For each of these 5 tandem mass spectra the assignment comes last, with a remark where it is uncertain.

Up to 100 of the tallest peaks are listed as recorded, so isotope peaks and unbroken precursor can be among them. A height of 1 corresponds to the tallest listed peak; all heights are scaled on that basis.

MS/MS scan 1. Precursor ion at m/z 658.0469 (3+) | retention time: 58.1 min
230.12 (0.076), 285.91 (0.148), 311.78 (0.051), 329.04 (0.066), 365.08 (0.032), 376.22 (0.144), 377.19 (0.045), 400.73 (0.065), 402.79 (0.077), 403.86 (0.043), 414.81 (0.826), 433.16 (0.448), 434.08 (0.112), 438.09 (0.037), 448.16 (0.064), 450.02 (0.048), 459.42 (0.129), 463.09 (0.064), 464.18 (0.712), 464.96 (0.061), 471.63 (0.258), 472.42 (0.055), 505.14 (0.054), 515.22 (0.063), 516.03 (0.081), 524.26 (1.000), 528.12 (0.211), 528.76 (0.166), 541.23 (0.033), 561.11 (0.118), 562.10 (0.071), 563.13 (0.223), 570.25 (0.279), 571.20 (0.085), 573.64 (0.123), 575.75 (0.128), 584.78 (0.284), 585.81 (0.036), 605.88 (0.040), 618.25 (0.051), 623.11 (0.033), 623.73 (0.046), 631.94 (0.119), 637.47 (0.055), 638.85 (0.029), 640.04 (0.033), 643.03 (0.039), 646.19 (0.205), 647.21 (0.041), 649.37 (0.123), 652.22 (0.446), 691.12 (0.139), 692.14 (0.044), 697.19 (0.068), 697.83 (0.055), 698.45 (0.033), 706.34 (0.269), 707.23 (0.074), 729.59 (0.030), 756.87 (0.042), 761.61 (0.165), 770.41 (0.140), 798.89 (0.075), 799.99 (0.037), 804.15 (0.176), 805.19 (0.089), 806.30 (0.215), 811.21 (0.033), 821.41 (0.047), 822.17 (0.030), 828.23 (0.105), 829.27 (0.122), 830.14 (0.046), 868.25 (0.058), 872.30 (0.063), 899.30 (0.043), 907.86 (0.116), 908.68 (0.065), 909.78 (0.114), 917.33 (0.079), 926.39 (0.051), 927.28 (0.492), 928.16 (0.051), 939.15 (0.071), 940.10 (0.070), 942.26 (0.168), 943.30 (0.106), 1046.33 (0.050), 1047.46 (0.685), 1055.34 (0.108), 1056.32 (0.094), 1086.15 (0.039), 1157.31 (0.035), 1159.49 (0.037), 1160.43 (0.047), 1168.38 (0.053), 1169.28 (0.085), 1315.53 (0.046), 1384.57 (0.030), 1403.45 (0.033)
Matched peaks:
376.22 → y(1) +K[TMT6plex]
433.16 → y(2) +G
570.25 → y(3) +H
285.91 → y(3)^2
804.15 → y(5) +FS
917.33 → y(6) +L
459.42 → y(6)^2
516.03 → y(7)^2 +I
706.34 → y(11)^2
821.41 → y(13)^2 +TE
561.11 → b(3) +[TMT6plex]-TTE
829.27 → b(6) +PNG
942.26 → b(7) +L
471.63 → b(7)^2
1055.34 → b(8) +I
528.12 → b(8)^2
584.78 → b(9)^2 +L
1315.53 → b(10) +F
770.41 → b(12)^2 +SH
798.89 → b(13)^2 +G
575.75 → b(9)-18^2
652.22 → p-18^3
377.19 → y(1) isotope
434.08 → y(2) isotope
571.20 → y(3) isotope
805.19 → y(5) isotope
830.14 → b(6) isotope
943.30 → b(7) isotope
Peptide call: [TMT6plex]-TTEPNGLILFSHGK[TMT6plex], confident, 99%
From protein: Neurexin-1 (Nrxn1, Q9CS84); Residues: 517-530

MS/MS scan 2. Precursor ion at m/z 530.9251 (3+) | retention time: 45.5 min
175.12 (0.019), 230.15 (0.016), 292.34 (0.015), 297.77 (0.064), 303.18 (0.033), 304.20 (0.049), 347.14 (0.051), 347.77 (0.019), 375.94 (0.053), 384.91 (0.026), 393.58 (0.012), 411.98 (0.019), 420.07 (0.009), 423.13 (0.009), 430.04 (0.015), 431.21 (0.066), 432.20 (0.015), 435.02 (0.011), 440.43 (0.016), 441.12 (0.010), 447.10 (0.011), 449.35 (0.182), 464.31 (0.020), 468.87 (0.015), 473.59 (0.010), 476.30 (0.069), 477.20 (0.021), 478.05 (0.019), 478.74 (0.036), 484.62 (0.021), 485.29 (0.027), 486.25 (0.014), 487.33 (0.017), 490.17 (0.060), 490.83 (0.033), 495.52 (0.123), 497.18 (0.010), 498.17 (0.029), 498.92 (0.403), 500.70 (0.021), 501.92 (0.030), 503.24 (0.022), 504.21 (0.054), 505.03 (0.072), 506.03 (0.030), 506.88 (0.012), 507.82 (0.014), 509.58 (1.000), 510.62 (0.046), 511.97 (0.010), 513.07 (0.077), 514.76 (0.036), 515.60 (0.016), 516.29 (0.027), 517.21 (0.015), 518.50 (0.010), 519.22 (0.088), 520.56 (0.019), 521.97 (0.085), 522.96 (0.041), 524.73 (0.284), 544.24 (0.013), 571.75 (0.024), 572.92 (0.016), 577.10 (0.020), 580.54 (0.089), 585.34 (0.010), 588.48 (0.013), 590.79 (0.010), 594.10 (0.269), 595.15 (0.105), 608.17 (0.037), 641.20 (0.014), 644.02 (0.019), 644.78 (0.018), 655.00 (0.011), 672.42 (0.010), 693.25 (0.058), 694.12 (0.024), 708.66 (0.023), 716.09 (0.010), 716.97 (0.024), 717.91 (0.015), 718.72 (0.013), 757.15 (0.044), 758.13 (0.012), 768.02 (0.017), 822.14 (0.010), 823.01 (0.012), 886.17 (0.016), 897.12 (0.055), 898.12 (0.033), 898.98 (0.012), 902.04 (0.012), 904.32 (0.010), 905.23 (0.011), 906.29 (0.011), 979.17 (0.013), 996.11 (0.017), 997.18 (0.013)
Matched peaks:
303.18 → y(2) +QR
431.21 → y(3) +Q
594.10 → y(4) +Y
693.25 → y(5) +V
347.14 → y(5)^2
519.22 → y(8)^2 +TNE
449.35 → b(5)^2
498.92 → b(6)^2 +V
580.54 → b(7)^2 +Y
577.10 → y(4)-17
524.73 → p-18^3
432.20 → y(3) isotope
595.15 → y(4) isotope
694.12 → y(5) isotope
Peptide call: [TMT6plex]-YC[Carbamidomethyl]TNEVYQQR selected as M+1, confident, 99%
From protein: Rho guanine nucleotide exchange factor 26 (Arhgef26, D3YYY8); Residues: 530-539

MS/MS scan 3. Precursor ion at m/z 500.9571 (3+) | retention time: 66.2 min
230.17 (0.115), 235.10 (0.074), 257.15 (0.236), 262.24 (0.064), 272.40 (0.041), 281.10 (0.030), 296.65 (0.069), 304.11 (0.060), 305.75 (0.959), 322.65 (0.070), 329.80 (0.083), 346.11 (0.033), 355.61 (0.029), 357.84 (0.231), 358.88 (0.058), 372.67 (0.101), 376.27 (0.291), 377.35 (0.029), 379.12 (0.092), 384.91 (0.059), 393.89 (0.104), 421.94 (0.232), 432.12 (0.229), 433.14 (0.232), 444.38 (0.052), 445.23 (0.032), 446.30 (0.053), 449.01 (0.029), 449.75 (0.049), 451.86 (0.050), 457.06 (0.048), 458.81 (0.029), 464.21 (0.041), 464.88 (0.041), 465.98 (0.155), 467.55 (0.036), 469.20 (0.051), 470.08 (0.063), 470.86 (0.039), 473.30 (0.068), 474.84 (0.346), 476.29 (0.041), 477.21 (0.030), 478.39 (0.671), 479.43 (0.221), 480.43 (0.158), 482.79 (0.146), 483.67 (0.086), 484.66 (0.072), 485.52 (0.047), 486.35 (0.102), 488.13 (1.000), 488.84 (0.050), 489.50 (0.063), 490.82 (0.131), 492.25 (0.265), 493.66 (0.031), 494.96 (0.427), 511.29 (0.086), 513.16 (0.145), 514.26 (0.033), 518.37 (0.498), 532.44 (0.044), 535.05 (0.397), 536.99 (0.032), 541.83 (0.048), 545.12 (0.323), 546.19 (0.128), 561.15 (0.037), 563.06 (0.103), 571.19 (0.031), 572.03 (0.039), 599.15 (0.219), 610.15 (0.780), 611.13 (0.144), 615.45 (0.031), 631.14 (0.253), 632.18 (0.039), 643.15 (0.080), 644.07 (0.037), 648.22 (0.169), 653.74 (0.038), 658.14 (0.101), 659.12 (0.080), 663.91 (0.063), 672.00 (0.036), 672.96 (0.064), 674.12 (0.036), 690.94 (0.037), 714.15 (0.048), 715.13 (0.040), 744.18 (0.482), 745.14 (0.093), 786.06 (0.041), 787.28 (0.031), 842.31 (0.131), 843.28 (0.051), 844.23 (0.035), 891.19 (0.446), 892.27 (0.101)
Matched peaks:
513.16 → y(2) +HK[TMT6plex]
257.15 → y(2)^2
610.15 → y(3) +P
305.75 → y(3)^2
379.12 → y(4)^2 +F
631.14 → b(4)
744.18 → b(5) +L
372.67 → b(5)^2
891.19 → b(6) +F
563.06 → b(8)^2 +PH
514.26 → y(2) isotope
611.13 → y(3) isotope
632.18 → b(4) isotope
745.14 → b(5) isotope
892.27 → b(6) isotope
Peptide call: [TMT6plex]-DTANLFPHK[TMT6plex], doubtful, 20%; alternatively [TMT6plex]-VQEGAQILQER selected as M+1, doubtful, 20%; alternatively something unlisted, tentative, 60%
Another sequence also explains some of the peaks.

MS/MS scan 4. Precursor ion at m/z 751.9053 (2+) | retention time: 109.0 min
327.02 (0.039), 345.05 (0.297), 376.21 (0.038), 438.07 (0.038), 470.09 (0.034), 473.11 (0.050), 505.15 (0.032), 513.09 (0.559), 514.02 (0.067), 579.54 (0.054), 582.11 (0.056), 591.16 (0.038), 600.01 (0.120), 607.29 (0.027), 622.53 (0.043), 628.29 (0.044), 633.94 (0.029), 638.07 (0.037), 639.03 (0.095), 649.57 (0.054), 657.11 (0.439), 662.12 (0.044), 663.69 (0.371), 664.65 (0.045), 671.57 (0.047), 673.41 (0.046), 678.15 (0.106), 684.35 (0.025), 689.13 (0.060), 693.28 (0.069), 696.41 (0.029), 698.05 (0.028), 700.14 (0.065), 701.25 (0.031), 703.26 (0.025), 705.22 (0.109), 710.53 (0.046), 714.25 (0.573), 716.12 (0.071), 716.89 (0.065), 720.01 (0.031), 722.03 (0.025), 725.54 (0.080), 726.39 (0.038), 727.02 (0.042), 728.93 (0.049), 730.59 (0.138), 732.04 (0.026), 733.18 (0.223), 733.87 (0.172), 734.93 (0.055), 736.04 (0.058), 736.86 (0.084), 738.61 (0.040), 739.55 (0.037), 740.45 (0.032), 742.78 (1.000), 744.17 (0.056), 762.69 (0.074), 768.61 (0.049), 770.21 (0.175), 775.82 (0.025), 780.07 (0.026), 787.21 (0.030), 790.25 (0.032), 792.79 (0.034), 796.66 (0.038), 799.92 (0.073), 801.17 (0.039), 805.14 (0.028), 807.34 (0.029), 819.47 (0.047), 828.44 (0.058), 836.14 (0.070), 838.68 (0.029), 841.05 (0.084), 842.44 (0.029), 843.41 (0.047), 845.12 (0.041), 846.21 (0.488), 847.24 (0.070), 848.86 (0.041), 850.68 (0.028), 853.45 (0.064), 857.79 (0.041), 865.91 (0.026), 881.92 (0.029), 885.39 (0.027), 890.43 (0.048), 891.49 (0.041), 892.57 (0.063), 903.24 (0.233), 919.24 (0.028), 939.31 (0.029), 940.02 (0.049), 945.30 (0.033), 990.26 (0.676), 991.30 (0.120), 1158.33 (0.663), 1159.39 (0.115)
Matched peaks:
513.09 → y(6)
600.01 → y(7) +S
657.11 → y(8) +G
770.21 → y(9) +L
841.05 → y(10) +A
1158.33 → y(13) +VFA
591.16 → b(3) +[TMT6plex]-DVF
662.12 → b(4) +A
733.18 → b(5) +A
846.21 → b(6) +L
903.24 → b(7) +G
990.26 → b(8) +S
582.11 → y(7)-18
639.03 → y(8)-18
705.22 → a(5)
345.05 → b(1) or y(4)
742.78 → p-18^2
514.02 → y(6) isotope
847.24 → b(6) isotope
991.30 → b(8) isotope
1159.39 → y(13) isotope
Peptide call: [TMT6plex]-DVFAALGSPAPATG, confident, 99%
From protein: Neural cell adhesion molecule 1 (Ncam1, A0A0A6YY91); Residues: 1012-1025; Specificity: one end was not made by the enzyme

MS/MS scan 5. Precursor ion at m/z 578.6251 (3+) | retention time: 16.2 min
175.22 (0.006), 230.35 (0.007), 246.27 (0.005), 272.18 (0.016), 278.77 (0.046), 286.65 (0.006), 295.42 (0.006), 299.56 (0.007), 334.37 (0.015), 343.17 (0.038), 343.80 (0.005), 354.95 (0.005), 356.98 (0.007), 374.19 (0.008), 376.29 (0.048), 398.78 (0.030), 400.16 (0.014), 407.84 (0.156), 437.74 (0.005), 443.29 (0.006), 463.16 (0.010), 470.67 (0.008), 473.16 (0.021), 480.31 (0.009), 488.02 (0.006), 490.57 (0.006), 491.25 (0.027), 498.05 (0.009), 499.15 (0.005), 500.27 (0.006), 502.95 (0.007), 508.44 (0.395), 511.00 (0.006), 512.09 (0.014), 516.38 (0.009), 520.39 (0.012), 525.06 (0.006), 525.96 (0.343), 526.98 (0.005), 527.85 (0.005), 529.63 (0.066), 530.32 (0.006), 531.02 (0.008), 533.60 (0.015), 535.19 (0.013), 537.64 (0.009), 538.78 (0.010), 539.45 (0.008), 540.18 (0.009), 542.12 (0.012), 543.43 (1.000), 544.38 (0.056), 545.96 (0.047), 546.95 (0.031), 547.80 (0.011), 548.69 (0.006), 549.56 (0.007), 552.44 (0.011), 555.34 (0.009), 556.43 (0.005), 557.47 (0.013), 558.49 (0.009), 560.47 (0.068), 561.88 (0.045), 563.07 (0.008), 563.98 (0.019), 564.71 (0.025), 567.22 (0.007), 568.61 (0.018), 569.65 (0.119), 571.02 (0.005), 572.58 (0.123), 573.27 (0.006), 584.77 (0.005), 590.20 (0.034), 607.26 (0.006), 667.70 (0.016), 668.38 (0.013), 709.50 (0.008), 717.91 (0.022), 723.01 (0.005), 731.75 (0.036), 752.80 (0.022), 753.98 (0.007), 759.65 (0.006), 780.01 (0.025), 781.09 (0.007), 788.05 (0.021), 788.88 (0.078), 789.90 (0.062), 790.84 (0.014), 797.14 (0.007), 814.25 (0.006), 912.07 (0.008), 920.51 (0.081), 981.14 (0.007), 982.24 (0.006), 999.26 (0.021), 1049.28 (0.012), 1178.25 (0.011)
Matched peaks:
278.77 → y(4)^2
343.17 → y(5)^2 +E
407.84 → y(6)^2 +E
508.44 → y(8)^2 +SD
491.25 → b(3) +[TMT6plex]-SSS
590.20 → b(4) +V
920.51 → b(7) +QSD
731.75 → b(11)^2
398.78 → y(6)-18^2
Peptide call: [TMT6plex]-SSSVQSDEERQPR, confident, 99%
From protein: Transmembrane protein 163 (Tmem163, Q8C996); Residues: 40-52; Specificity: one end was not made by the enzyme

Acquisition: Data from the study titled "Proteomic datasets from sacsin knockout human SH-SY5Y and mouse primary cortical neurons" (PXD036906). The analysed material came from Mus musculus. The digesting enzyme was trypsin. Fragmentation method: CID. Fragment tolerance: 0.5 m/z.